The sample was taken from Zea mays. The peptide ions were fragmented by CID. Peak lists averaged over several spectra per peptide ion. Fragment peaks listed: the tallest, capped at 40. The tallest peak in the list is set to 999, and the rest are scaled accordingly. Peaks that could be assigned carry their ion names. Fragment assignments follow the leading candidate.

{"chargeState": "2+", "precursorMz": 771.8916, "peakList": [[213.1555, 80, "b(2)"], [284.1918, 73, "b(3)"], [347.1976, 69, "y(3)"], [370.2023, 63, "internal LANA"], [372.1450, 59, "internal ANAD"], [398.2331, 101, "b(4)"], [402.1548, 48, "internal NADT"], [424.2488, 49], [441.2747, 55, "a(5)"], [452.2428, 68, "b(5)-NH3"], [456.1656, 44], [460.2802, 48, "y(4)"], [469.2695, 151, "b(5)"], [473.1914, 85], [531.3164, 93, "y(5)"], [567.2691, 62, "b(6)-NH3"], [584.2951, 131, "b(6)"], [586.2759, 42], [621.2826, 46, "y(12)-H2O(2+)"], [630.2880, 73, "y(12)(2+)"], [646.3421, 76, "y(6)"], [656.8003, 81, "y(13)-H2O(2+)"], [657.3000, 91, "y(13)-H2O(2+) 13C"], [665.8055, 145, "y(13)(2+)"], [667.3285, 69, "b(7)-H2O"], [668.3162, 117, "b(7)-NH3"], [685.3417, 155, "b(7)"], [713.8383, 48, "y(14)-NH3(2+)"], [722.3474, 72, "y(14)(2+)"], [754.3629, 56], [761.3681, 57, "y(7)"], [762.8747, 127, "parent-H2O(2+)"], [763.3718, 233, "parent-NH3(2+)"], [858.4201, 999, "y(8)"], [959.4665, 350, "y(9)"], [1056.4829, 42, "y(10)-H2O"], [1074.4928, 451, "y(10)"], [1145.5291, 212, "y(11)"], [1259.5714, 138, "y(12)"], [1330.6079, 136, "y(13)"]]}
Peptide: VLANADTPDDALTAR
Reliability: firm
Elemental formula: C64H107N19O25
Matched intensity: 95%
Bonds covered: 12 of 14
Protein: Pyruvate, phosphate dikinase 1, chloroplastic (PPDK1, P11155)
Protein positions: 610-624
Species: Zea mays
Residues the ladder does not order: T13-R15